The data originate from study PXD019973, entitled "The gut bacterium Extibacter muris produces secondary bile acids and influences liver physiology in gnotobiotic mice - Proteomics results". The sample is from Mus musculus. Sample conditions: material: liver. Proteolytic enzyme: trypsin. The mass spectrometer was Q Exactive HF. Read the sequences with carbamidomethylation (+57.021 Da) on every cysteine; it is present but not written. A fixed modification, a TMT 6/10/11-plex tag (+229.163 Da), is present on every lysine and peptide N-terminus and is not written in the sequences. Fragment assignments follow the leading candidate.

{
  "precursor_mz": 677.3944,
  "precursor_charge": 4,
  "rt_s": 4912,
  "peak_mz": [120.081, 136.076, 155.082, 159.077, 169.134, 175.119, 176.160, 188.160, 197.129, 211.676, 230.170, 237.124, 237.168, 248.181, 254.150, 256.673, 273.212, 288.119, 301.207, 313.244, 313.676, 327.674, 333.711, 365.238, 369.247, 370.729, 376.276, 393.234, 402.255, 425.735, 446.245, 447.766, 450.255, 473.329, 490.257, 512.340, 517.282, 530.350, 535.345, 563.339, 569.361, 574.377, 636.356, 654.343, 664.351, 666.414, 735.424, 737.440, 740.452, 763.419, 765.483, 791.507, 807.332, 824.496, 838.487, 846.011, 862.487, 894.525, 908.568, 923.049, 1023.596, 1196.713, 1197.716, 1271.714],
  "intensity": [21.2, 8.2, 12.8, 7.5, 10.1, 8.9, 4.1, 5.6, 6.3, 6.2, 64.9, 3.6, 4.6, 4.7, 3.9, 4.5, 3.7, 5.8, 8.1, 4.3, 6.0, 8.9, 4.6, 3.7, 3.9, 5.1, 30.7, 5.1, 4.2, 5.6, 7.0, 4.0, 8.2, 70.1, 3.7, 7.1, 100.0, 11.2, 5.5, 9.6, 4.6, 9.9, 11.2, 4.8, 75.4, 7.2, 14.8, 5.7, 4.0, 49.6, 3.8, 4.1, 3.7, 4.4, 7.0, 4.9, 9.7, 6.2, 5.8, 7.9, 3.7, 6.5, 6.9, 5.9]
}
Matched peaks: 120.081 is F immonium, 136.076 is Y immonium, 155.082 is internal PG, 169.134 is internal VP-CO, 197.129 is internal VP, 230.170 is whole tag, 237.168 is y2(2+), 254.150 is internal VPG, 273.212 is a1, 301.207 is b1, 376.276 is y1, 402.255 is b2, 473.329 is y2, 512.340 is internal PGK, 517.282 is b3, 569.361 is internal GPGK, 574.377 is y3, 636.356 is a4, 664.351 is b4, 666.414 is internal PGPGK, 735.424 is a5, 737.440 is y4, 740.452 is internal PGKVE, 763.419 is b5, 765.483 is internal PGPGKV, 838.487 is y5, 846.011 is y11(2+), 862.487 is b6, 923.049 is y13(2+)
Assignment: ATDFVVPGPGKVEITYTPK
ID confidence: very likely
Alternatives: -
Formula: C118[13C]12H207N24[15N]3O34
Calculated monoisotopic mass: 2705.5612 Da
Precursor error: -4.7 ppm
Explained intensity: 74%
Source protein: Isocitrate dehydrogenase [NADP] cytoplasmic (Idh1, O88844)
Location: 141-159
Measured neutral mass: 2705.548 Da
Residues the ladder does not order: P7-G8, P9-I14